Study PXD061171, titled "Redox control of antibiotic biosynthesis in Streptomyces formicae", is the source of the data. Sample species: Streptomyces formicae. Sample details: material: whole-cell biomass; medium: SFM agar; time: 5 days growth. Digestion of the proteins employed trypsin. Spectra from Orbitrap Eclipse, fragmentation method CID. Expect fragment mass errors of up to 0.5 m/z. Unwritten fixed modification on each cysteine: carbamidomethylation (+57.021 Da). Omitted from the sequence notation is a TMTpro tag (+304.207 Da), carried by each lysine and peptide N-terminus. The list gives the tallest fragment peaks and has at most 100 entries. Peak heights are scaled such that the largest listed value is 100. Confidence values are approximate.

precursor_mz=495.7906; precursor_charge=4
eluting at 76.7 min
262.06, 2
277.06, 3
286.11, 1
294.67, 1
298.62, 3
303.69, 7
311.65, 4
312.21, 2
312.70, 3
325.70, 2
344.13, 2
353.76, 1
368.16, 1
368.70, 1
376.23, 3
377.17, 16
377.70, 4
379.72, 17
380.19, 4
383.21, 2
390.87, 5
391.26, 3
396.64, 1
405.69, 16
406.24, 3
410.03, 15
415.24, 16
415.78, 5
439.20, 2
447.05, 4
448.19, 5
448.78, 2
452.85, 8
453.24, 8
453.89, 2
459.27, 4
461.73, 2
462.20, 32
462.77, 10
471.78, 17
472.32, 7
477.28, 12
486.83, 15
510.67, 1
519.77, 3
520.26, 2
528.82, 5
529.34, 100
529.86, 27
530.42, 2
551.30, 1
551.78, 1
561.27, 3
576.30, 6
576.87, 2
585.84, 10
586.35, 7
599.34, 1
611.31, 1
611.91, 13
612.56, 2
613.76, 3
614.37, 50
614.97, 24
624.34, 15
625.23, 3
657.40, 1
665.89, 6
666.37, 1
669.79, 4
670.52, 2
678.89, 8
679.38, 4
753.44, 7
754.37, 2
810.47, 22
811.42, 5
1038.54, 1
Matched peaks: 379.72: y4++ | 415.24: y5++ | 471.78: y6++ | 529.34: y7++ | 585.84: y8++ | 614.37: y9++ | 410.03: y9+++ | 678.89: y10++ | 376.23: b1 | 477.28: b2 | 624.34: b3 | 753.44: b4 | 377.17: b4++ | 810.47: b5 | 405.69: b5++ | 462.20: b6++ | 611.91: b9++ | 459.27: b2-H2O | 625.23: b3 isotope | 754.37: b4 isotope | 811.42: b5 isotope
Proposed peptide: ATFEGIDIAAVHK
Confidence: confident, 99%
Chemical formula: C78[13C]14H148N18[15N]4O25; Calculated mass: 1979.1337 Da; Mass error: -0.2 ppm; Bonds covered: 9 of 12; Protein match: Dihydrolipoyl dehydrogenase (KY5_2165, A0A291Q6R6); Species: Streptomyces formicae; Precursor neutral mass: 1979.133 Da; Order taken from the database: A10-K13